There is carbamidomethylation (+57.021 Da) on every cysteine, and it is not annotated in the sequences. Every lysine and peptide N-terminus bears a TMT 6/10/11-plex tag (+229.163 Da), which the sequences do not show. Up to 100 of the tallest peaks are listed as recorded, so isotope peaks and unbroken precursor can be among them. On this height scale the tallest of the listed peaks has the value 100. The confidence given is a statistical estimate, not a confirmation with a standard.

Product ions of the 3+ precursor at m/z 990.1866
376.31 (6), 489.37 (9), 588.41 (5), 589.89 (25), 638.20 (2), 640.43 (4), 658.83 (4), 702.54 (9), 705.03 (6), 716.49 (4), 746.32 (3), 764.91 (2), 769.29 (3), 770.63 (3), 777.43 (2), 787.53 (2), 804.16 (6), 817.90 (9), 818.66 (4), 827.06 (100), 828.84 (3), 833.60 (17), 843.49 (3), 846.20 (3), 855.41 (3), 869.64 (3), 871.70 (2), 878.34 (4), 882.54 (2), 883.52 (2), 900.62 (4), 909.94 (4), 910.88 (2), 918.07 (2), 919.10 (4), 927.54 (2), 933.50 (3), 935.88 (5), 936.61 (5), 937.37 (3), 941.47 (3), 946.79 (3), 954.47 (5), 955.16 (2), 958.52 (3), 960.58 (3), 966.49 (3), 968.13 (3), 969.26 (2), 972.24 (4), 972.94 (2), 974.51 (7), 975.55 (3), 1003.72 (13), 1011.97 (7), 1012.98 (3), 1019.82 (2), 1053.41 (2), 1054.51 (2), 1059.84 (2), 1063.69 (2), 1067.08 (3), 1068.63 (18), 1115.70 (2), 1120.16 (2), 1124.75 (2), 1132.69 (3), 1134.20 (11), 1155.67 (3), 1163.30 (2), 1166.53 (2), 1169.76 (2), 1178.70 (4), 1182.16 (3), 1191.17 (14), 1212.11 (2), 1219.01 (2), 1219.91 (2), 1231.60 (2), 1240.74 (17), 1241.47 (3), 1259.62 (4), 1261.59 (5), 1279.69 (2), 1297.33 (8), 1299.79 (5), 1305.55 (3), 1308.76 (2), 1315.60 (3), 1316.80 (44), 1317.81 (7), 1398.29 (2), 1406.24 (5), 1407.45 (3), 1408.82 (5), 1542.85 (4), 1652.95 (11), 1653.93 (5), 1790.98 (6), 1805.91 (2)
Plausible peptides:
* EKPSYDTET[+27.9949]DPSEGLMNVLK (0.90)
PTMs: formylation on T9
Chemical formula: C121[13C]12H213N26[15N]3O44S
Mass error: +0.8 ppm
Matched intensity: 63%
Cleavages seen: 14 of 19
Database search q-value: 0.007
Organism: Homo sapiens
Measured neutral mass: 2967.538 Da
Order taken from the database: E1-S4, T9-D10, P11-S12
Peak identities: 376.31: y1, 489.37: y2, 588.41: y3, 702.54: y4, 833.60: y5, 946.79: y6, 1003.72: y7, 1132.69: y8, 1316.80: y10, 1790.98: y14, 900.62: b4, 1063.69: b5, 1178.70: b6, 589.89: b6(2+), 640.43: b7(2+), 1408.82: b8, 1652.95: b10, 827.06: b10(2+), 919.10: b12(2+), 1068.63: b15(2+), 1134.20: b16(2+), 1191.17: b17(2+), 1240.74: b18(2+), 1115.70: y8-17, 1299.79: y10-17, 1542.85: y12-18, 817.90: b10-18(2+), 1317.81: y10 iso1, 1653.93: b10 iso1

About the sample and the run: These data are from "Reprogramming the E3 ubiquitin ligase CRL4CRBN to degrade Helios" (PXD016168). The sample derives from Homo sapiens. Enzyme: trypsin. Tandem mass spectra were obtained on Orbitrap Fusion Lumos by means of CID fragmentation. The fragment scans are low resolution (about ±0.5 m/z).